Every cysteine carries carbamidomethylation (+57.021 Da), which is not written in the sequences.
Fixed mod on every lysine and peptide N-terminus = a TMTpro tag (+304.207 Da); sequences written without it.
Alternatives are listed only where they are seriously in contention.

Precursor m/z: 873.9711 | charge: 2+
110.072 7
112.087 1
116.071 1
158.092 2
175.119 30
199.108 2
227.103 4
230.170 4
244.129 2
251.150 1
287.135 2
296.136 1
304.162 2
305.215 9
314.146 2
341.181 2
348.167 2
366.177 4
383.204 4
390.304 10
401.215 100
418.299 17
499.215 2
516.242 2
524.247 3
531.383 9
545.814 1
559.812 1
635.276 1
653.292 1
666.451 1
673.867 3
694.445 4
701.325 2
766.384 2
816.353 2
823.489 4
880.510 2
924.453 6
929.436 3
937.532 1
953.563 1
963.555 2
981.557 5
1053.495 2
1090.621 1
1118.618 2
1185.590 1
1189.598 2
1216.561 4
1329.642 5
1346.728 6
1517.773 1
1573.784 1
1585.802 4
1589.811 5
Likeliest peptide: ILYEGTHLDPER
Reliability: firm, 99%
Also possible: none in contention
Modifications: only the fixed ones; Calculated monoisotopic mass: 1745.9273 Da; Share of listed intensity explained: 87%; Backbone bonds with an ion: 11 of 11; Source protein: Cytochrome c oxidase assembly protein COX20, mitochondrial (COX20, Q5RI15); Protein positions: 99-110; Precursor neutral mass: 1745.928 Da; Stretches of unproven order: none
Assigned peaks: 110.072 = Imm-H | 112.087 = Imm-R-NH3 | 158.092 = y(1)-NH3+ | 175.119 = y(1)+ | 199.108 = int. PE-CO | 227.103 = int. PE | 251.150 = int. HL | 287.135 = y(2)-NH3+ | 296.136 = int. GTH | 304.162 = y(2)+ | 305.215 = cleaved tag | 366.177 = int. HLD | 383.204 = y(3)-H2O+ | 390.304 = a(1)+ | 401.215 = y(3)+ | 418.299 = b(1)+ | 499.215 = y(4)-NH3+ | 516.242 = y(4)+ | 531.383 = b(2)+ | 559.812 = b(7)++ | 666.451 = a(3)+ | 673.867 = b(9)++ | 694.445 = b(3)+ | 766.384 = y(6)+ | 823.489 = b(4)+ | 880.510 = b(5)+ | 924.453 = y(8)+ | 953.563 = a(6)+ | 963.555 = b(6)-H2O+ | 981.557 = b(6)+ | 1053.495 = y(9)+ | 1090.621 = a(7)+ | 1118.618 = b(7)+ | 1216.561 = y(10)+ | 1329.642 = y(11)+ | 1346.728 = b(9)+

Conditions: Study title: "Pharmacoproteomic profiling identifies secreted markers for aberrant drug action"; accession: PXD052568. Derived from Homo sapiens. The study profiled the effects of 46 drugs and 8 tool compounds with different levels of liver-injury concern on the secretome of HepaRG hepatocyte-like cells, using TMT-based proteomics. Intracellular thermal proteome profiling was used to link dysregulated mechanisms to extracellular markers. Sample details: strain: HepaRG. Digestion of the proteins employed trypsin.